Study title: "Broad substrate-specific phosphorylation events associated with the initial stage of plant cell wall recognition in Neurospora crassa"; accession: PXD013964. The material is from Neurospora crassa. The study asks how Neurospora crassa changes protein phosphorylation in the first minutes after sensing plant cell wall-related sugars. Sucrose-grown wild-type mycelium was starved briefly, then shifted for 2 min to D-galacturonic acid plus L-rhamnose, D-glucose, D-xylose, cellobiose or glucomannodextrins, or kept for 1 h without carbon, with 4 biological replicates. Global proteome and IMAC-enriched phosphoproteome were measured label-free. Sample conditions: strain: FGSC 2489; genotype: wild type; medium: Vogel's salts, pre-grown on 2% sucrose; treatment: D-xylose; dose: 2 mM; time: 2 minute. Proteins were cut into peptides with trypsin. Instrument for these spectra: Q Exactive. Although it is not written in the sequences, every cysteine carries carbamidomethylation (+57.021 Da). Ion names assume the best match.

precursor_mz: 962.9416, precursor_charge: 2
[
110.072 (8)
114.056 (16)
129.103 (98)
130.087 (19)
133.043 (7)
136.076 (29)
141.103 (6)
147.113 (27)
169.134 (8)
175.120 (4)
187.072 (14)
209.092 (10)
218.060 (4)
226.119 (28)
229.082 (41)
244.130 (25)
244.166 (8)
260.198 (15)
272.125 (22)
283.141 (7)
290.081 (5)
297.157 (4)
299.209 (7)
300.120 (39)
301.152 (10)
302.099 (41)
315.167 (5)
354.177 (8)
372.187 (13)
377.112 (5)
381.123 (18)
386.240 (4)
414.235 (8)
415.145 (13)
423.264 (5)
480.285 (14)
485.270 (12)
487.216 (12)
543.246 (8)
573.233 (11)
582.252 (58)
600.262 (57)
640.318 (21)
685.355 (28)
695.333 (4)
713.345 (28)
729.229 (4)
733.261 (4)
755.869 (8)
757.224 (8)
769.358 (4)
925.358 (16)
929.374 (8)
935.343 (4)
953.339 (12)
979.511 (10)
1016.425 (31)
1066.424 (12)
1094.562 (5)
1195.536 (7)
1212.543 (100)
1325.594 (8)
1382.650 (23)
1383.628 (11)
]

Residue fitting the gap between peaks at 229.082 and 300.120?
Taking the difference yields 71.038, in agreement with alanine (A), residue mass 71.037.

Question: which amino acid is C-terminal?
K = lysine.

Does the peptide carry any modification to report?
The answer is yes: acetylation on the N-terminus.

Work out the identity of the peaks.
1212.543 -> y10, 129.103 -> y1-H2O, 582.252 -> b6-H2O, 600.262 -> b6, 302.099 -> internal DAD, 229.082 -> b2, 300.120 -> b3, 1016.425 -> y8, 136.076 -> imm. Y, 713.345 -> b7, 685.355 -> a7, 147.113 -> y1, 244.130 -> internal DK, 1382.650 -> y12, 272.125 -> a3, 640.318 -> y5, 130.087 -> y1-NH3, 381.123 -> internal CGY, 114.056 -> b1, 260.198 -> y2, 480.285 -> y4, 187.072 -> internal DA, 415.145 -> b4, 372.187 -> internal ADKG, 573.233 -> internal PVSCE, 301.152 -> internal DKG, 414.235 -> internal DKGL, 929.374 -> y7, 755.869 -> y13^2, 543.246 -> b5, 299.209 -> internal KGL, 133.043 -> imm. C(cam), 1195.536 -> y10-NH3, 315.167 -> internal ADK, 290.081 -> internal CE, 423.264 -> y3, 377.112 -> internal SCE, 218.060 -> internal CG, 695.333 -> b7-H2O, 769.358 -> y6

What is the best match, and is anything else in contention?
  (ac)-ADADKGLPVSCECGYIK (confidence 99%)

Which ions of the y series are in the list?
y1, y2, y3, y4, y5, y6, y7, y8, y10, y12 and y13.

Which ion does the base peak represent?
The peak at m/z 1212.543 is y10: the last 10 residues (PVSCECGYIK), charge 1+.

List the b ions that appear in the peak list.
b1, b2, b3, b4, b5, b6 and b7.